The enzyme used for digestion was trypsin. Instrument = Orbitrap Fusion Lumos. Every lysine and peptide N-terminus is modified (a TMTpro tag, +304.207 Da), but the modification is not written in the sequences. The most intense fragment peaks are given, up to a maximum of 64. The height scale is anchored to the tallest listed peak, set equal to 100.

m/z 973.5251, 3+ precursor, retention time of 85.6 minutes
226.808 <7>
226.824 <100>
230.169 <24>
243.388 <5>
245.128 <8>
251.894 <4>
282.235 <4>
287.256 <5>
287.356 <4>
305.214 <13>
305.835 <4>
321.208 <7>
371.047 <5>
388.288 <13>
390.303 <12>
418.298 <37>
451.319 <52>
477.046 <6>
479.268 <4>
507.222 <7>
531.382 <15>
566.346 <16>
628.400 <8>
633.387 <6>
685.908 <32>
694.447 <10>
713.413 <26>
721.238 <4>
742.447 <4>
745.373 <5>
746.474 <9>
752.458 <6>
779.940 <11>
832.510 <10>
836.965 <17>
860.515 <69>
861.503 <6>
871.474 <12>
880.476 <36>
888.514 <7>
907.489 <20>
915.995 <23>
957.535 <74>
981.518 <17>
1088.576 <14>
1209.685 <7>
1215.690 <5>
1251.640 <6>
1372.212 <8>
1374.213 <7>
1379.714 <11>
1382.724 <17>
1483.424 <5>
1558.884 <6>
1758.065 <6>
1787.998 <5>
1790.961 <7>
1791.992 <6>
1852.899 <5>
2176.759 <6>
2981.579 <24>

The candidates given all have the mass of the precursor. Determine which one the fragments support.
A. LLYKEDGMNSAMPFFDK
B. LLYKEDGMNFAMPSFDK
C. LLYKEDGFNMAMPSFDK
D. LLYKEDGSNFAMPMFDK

Pick A, LLYKEDGMNSAMPFFDK. Number of matched b and y ions: 17 for A, 11 for B, 8 for C and 8 for D.

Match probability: 0.99
Assignments: 245.128 (internal PF) | 305.214 (cleaved tag) | 390.303 (a1) | 418.298 (b1) | 451.319 (y1) | 479.268 (y5++) | 507.222 (internal PFFD) | 531.382 (b2) | 566.346 (y2) | 628.400 (b5++) | 685.908 (b6++) | 694.447 (b3) | 713.413 (y3) | 779.940 (b8++) | 836.965 (b9++) | 871.474 (b10-H2O++) | 880.476 (b10++) | 907.489 (b11-NH3++) | 915.995 (b11++) | 957.535 (y5) | 981.518 (b12++) | 1088.576 (y6) | 1558.884 (b8)